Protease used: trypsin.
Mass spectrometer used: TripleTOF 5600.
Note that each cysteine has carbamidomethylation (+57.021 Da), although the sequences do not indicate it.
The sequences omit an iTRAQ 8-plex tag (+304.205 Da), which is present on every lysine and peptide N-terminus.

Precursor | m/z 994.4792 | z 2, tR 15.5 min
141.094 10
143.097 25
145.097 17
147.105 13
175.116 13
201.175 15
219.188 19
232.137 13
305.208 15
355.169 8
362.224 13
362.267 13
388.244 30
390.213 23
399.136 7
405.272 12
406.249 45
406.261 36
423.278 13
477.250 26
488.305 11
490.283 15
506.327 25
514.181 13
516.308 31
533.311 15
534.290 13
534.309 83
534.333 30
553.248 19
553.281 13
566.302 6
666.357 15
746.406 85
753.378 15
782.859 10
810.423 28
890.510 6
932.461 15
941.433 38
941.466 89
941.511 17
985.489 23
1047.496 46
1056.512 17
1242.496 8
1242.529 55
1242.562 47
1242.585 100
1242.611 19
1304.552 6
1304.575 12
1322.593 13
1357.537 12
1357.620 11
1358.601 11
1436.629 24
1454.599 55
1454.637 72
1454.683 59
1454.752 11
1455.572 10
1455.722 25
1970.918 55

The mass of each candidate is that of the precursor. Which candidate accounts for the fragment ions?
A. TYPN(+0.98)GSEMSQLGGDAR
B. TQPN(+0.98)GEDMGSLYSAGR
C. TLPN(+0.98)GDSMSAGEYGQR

It's B: TQPN(+0.98)GEDMGSLYSAGR.

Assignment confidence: 99%
Identified fragments: 175.116 y1, 232.137 y2, 390.213 y4, 406.261 b1, 506.327 a2, 514.181 PN(+0.98)GED internal, 516.308 b2-H2O, 534.309 b2, 553.281 y5, 666.357 y6, 746.406 b4, 753.378 y7, 810.423 y8, 932.461 b6, 941.466 y9, 1047.496 b7, 1242.529 y12, 1304.575 b10-H2O, 1322.593 b10, 1436.629 y14-H2O, 1454.637 y14